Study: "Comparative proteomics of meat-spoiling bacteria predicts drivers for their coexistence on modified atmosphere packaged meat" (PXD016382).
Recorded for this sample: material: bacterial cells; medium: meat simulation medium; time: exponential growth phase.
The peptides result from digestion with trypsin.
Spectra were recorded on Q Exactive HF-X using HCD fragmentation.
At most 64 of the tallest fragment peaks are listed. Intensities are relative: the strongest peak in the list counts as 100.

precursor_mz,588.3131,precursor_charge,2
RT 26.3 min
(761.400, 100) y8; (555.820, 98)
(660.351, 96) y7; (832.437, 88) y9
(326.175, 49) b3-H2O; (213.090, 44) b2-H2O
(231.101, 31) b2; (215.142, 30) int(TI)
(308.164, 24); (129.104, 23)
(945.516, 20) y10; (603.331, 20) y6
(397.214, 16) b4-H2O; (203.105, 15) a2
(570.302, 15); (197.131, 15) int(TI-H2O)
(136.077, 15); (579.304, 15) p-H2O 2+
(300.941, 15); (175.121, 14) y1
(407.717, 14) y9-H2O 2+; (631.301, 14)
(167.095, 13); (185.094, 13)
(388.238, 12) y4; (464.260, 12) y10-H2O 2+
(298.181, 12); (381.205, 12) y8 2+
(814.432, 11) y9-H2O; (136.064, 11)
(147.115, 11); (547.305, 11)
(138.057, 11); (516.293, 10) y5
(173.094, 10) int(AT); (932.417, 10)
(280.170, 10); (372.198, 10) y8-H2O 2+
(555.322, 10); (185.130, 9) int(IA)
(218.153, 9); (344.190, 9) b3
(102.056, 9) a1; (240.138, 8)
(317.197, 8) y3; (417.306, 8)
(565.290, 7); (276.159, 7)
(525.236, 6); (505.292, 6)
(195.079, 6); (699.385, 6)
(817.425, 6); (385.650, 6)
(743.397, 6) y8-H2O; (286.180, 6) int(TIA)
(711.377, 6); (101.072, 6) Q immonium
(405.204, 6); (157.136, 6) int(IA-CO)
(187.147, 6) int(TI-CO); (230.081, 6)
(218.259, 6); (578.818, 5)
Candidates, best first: {"ETIATGSQAAAR": 0.99}
Mods: none
Chemical formula: C47H82N16O19
Monoisotopic mass: 1174.5942 Da
Precursor error: +14.8 ppm
Explained intensity: 63%
Measured neutral mass: 1174.612 Da
Order taken from the database: E1-T2